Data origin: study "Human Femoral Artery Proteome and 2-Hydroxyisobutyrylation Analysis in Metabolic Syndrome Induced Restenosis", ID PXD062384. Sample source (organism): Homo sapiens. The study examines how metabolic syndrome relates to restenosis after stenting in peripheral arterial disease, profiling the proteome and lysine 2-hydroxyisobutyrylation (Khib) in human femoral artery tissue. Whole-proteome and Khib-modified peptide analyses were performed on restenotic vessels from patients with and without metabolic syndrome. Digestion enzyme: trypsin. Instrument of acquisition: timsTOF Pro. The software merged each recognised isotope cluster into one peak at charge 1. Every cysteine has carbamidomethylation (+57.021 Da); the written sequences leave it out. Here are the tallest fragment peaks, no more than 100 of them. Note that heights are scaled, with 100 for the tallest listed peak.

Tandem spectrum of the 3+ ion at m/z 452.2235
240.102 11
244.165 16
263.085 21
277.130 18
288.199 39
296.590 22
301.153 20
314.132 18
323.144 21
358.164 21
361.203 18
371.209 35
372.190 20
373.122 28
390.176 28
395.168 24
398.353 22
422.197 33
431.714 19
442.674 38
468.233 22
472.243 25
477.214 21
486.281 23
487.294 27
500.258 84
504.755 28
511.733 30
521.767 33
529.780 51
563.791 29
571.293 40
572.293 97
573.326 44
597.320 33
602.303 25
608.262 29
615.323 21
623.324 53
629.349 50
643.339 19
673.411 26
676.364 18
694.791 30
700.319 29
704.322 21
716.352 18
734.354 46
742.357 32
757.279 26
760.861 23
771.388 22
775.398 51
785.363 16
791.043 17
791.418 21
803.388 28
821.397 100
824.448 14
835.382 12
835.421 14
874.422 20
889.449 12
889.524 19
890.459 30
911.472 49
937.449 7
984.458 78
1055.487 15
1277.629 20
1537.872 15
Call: WLAYSYASTHR [99%]
Modifications: none
Calculated mass: 1353.6466 Da
Precursor error: +1.5 ppm
Share of listed intensity explained: 21%
Bonds covered: 6 of 10
Observed mass: 1353.649 Da
Order not shown by the fragments: W1-L2, S8-R11
Matched peaks:
- b3+, 371.209
- y4+, 500.258
- y5+, 571.293
- y6-H2O+, 716.352
- y6+, 734.354
- y7-H2O+, 803.388
- y7+, 821.397
- y8+, 984.458
- y9+, 1055.487